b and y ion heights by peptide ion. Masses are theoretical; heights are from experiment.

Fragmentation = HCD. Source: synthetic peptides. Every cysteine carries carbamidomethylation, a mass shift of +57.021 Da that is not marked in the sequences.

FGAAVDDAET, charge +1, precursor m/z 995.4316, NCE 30
876.373, 7 [b9]
747.331, 10 [b8]
676.294, 15 [b7]
561.267, 25 [b6]
446.240, 23 [b5]
347.171, 100 [b4]
276.134, 93 [b3]
249.108, 4 [y2]
205.097, 28 [b2]

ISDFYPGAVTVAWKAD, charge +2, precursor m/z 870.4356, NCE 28
1626.780, 1 [y15]
1539.748, 2 [y14]
1424.721, 2 [y13]
1277.652, 11 [y12]
1221.615, 2 [b12]
1114.589, 100 [y11]
1017.536, 6 [y10]
960.515, 2 [y9]
950.462, 2 [b9]
889.478, 6 [y8]
851.393, 1 [b8]
790.409, 8 [y7]
689.362, 4 [y6]
639.330, 6 [y12++]
626.282, 14 [b5]
590.293, 12 [y5]
557.798, 13 [y11++]
519.256, 8 [y4]
463.219, 12 [b4]
333.177, 12 [y3]
316.150, 18 [b3]
201.123, 5 [b2]

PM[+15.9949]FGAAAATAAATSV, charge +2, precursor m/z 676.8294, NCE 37
905.419, 18 [b10]
834.381, 25 [b9]
733.334, 82 [b8]
662.297, 100 [b7]
591.260, 79 [b6]
520.222, 50 [b5]
449.185, 14 [b4]
392.164, 39 [b3]
306.166, 14 [y3]
245.095, 82 [b2]
205.118, 100 [y2]
118.086, 39 [y1]

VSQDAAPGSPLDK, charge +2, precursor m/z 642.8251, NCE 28
1185.575, 3 [y12]
1098.543, 3 [y11]
970.484, 22 [y10]
855.457, 14 [y9]
813.374, 1 [b9]
784.420, 28 [y8]
713.383, 100 [y7]
616.330, 4 [y6]
593.291, 3 [y12++]
572.267, 8 [b6]
559.309, 2 [y5]
549.775, 7 [y11++]
501.230, 5 [b5]
472.277, 13 [y4]
430.193, 5 [b4]
315.166, 2 [b3]
262.140, 2 [y2]
187.108, 4 [b2]
147.113, 1 [y1]

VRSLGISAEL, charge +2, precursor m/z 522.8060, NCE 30
913.510, 76 [b9]
784.468, 100 [b8]
713.430, 44 [b7]
626.398, 61 [b6]
513.314, 13 [b5]
457.259, 6 [b9++]
456.293, 7 [b4]
419.214, 5 [y4]
392.737, 9 [b8++]
357.219, 12 [b7++]
332.182, 4 [y3]
313.703, 1 [b6++]
261.145, 16 [y2]
256.177, 2 [b2]
132.102, 55 [y1]

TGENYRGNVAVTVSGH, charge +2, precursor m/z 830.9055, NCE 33
1505.734, 25 [b15]
1448.713, 11 [b14]
1361.681, 15 [b13]
1262.612, 11 [b12]
1161.565, 20 [b11]
1062.496, 15 [b10]
991.459, 8 [b9]
940.485, 2 [y10]
892.391, 4 [b8]
721.326, 4 [b6]
687.350, 3 [y13++]
670.352, 5 [y7]
631.810, 7 [b12++]
599.315, 6 [y6]
581.286, 5 [b11++]
531.752, 13 [b10++]
500.246, 26 [y5]
496.233, 7 [b9++]
446.699, 2 [b8++]
402.162, 1 [b4]
399.199, 18 [y4]
300.130, 68 [y3]
288.119, 1 [b3]
213.098, 49 [y2]
159.076, 2 [b2]
156.077, 100 [y1]

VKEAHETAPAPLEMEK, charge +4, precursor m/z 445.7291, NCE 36
1034.526, 3 [b10]
866.437, 52 [b8]
746.375, 45 [y6]
649.323, 67 [y5]
565.309, 9 [b5]
536.238, 69 [y4]
517.767, 24 [b10++]
482.248, 35 [b9++]
433.722, 100 [b8++]
407.196, 53 [y3]
398.203, 33 [b7++]
373.691, 38 [y6++]
347.680, 12 [b6++]
283.158, 2 [b5++]
276.155, 34 [y2]
228.171, 10 [b2]
147.113, 49 [y1]

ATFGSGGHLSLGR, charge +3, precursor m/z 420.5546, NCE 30
940.496, 14 [y10]
883.474, 8 [y9]
796.442, 11 [y8]
739.421, 7 [y7]
682.399, 12 [y6]
594.810, 2 [y12++]
545.341, 40 [y5]
544.286, 41 [y11++]
470.752, 100 [y10++]
442.241, 39 [y9++]
432.257, 51 [y4]
398.725, 21 [y8++]
370.214, 9 [y7++]
345.224, 7 [y3]
341.703, 22 [y6++]
232.140, 10 [y2]
175.119, 9 [y1]
173.092, 20 [b2]

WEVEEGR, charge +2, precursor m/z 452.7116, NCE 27
718.337, 51 [y6]
589.294, 100 [y5]
490.226, 30 [y4]
415.198, 2 [b3]
361.183, 12 [y3]
316.129, 28 [b2]
232.140, 12 [y2]
175.119, 2 [y1]

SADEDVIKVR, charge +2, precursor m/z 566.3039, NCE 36
1044.568, 6 [y9]
973.531, 100 [y8]
957.489, 4 [b9]
858.504, 59 [y7]
729.462, 91 [y6]
617.241, 5 [b6]
614.435, 75 [y5]
522.788, 14 [y9++]
518.173, 17 [b5]
515.366, 88 [y4]
487.269, 28 [y8++]
429.756, 13 [y7++]
403.146, 5 [b4]
402.282, 65 [y3]
365.235, 14 [y6++]
307.721, 6 [y5++]
274.187, 29 [y2]
274.103, 46 [b3]
175.119, 38 [y1]
159.076, 67 [b2]

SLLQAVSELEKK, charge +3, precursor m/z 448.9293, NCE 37
1031.573, 5 [y9]
903.515, 68 [y8]
832.477, 32 [y7]
733.409, 100 [y6]
646.377, 20 [y5]
517.334, 42 [y4]
513.303, 6 [b5]
442.266, 6 [b4]
416.742, 3 [y7++]
404.250, 25 [y3]
367.208, 12 [y6++]
314.207, 4 [b3]
275.208, 73 [y2]
201.123, 76 [b2]
147.113, 32 [y1]

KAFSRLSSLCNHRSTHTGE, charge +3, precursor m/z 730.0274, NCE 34
1038.471, 20 [y9]
1030.490, 65 [y18++]
994.971, 40 [y17++]
990.573, 15 [b9]
941.976, 100 [b16++]
924.428, 25 [y8]
921.437, 25 [y16++]
873.447, 45 [b15++]
822.923, 15 [b14++]
787.369, 30 [y7]
779.407, 35 [b13++]
701.356, 20 [b12++]
632.827, 10 [b11++]
631.268, 15 [y6]
590.341, 10 [b5]
575.805, 10 [b10++]
443.188, 20 [y4]
439.248, 10 [b8++]
306.130, 50 [y3]
205.082, 55 [y2]
200.139, 15 [b2]
148.060, 100 [y1]

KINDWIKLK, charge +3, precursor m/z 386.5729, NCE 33
916.525, 22 [y7]
802.482, 17 [y6]
770.420, 14 [b6]
687.455, 19 [y5]
657.336, 11 [b5]
515.308, 6 [y8++]
501.376, 64 [y4]
471.256, 39 [b4]
458.766, 8 [y7++]
401.745, 3 [y6++]
388.292, 100 [y3]
356.229, 11 [b3]
344.231, 6 [y5++]
260.197, 100 [y2]
251.192, 6 [y4++]
242.186, 72 [b2]
147.113, 61 [y1]

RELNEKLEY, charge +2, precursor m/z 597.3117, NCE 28
1012.542, 2 [b8]
883.500, 32 [b7]
770.416, 46 [b6]
681.345, 1 [y5]
642.321, 34 [b5]
552.303, 4 [y4]
513.278, 9 [b4]
506.775, 100 [b8++]
442.253, 44 [b7++]
424.208, 6 [y3]
399.235, 4 [b3]
385.711, 7 [b6++]
311.124, 8 [y2]
286.151, 2 [b2]
182.081, 5 [y1]